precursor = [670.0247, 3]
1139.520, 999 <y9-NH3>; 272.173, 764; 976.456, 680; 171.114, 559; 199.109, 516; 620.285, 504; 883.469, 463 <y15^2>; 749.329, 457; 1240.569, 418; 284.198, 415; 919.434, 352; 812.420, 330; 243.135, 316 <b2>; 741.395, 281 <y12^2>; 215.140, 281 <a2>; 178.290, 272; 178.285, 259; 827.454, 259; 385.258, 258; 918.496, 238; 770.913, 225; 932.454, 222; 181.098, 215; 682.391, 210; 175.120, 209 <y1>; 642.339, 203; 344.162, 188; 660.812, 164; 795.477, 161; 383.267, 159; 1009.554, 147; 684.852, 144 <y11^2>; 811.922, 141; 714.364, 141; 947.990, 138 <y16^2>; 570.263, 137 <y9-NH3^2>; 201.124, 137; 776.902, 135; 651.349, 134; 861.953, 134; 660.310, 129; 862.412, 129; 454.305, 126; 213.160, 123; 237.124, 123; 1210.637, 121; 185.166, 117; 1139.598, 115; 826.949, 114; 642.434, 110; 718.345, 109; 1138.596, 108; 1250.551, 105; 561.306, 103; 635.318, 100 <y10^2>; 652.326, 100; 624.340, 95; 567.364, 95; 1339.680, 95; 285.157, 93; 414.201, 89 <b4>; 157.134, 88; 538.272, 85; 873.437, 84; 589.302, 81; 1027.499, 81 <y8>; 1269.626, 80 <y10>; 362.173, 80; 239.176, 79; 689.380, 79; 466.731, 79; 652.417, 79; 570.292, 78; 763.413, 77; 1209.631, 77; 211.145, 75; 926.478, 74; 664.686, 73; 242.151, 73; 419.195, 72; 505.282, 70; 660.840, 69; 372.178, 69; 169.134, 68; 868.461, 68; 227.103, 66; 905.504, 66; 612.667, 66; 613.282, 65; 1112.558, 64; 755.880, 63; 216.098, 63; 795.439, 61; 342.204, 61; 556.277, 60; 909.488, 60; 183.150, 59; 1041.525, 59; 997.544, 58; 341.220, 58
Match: IENGILVLEDINEHPFR 98%
Mods: none
Formula: C90H142N24O28
Monoisotopic mass: 2007.0425 Da
Bonds covered: 8 of 16
From protein: Murein tetrapeptide carboxypeptidase (ldcA, Q8XDJ8)
Protein positions: 192-208
Neutral mass: 2007.052 Da
Order not shown by the fragments: N3-G4, L8-E9, D10-F16

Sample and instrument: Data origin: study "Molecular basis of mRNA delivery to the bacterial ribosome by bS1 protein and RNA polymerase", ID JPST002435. Sample species: Escherichia coli. Conditions of this sample: fraction: peptide SEC fraction 8. The digest was prepared with trypsin. Mass spectrometer Orbitrap Fusion Lumos, fragmentation HCD.